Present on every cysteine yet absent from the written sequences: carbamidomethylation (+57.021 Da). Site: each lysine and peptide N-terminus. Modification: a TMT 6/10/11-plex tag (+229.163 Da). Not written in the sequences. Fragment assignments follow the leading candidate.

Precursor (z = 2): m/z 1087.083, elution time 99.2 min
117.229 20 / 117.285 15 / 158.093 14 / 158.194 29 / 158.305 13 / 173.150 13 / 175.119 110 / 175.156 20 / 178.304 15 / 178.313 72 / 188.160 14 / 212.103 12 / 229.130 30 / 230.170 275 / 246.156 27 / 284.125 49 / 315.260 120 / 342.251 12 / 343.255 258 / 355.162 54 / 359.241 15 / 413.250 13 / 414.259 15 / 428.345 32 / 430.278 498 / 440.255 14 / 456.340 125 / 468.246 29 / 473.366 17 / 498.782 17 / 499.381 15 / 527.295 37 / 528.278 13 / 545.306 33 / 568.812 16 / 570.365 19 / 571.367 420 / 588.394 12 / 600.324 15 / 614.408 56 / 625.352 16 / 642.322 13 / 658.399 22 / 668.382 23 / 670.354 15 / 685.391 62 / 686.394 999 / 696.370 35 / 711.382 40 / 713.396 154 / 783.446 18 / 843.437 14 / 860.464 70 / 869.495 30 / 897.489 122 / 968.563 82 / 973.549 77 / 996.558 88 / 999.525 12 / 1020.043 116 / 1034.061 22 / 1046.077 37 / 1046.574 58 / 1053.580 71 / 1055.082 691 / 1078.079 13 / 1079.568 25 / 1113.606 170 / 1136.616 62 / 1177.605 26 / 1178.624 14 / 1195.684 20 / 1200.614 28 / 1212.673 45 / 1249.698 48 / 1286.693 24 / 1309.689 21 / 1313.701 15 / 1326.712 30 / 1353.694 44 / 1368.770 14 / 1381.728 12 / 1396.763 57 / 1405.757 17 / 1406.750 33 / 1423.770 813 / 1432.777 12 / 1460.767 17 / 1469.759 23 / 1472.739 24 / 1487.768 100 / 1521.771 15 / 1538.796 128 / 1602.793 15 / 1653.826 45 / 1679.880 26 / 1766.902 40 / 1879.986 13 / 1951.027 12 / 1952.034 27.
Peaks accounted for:
- 175.12: y1 +R
- 246.16: y2 +A
- 359.24: y3 +I
- 430.28: y4 +A
- 545.31: y5 +D
- 713.40: y7 +PA
- 860.46: y8 +F
- 973.55: y9 +L
- 1177.61: y11 +GM(+15.99)
- 1487.77: y14 +PNV
- 1602.79: y15 +D
- 343.26: b1 +L
- 456.34: b2 +L
- 571.37: b3 +D
- 686.39: b4 +D
- 783.45: b5 +P
- 897.49: b6 +N
- 996.56: b7 +V
- 1053.58: b8 +G
- 1200.61: b9 +M(+15.99)
- 1313.70: b10 +L
- 1460.77: b11 +F
- 158.09: y1-NH3
- 229.13: y2-NH3
- 413.25: y4-NH3
- 527.30: y5-H2O
- 528.28: y5-NH3
- 696.37: y7-NH3
- 843.44: y8-NH3
- 1113.61: y11-CH4SO
- 1212.67: y12-CH4SO
- 1326.71: y13-CH4SO
- 1423.77: y14-CH4SO
- 1469.76: y14-H2O
- 1538.80: y15-CH4SO
- 1653.83: y16-CH4SO
- 1766.90: y17-CH4SO
- 668.38: b4-H2O
- 1136.62: b9-CH4SO
- 1249.70: b10-CH4SO
- 1396.76: b11-CH4SO
- 1679.88: b14-CH4SO
- 315.26: a1
- 428.35: a2
- 658.40: a4
- 869.50: a6
- 968.56: a7
- 1432.78: a11
- 1055.08: precursor-CH4SO 2+
- 1078.08: precursor-H2O 2+
- 212.10: internal PN
- 284.13: internal PAD
- 355.16: internal PADA
- 468.25: internal PADAI
- 230.17: whole tag
Peptide: LLDDPNVGM(+15.99)LFPADAIAR
Confidence in the match: moderate
Alternatives: LLDDPNVGM(+15.99)IFPADAIAR [very low]
Mass alone cannot separate the I and L versions.
Neutral mass: 2172.151 Da

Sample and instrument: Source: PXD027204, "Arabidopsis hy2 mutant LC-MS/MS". Sample organism: Arabidopsis thaliana. Experimental condition: strain: Col-4; material: seedlings; genotype: wild type; medium: half-strength Murashige and Skoog, 1% sucrose, agar; fraction: 5. Digestion protease: trypsin. Instrument = Orbitrap Fusion Lumos; fragmentation = HCD.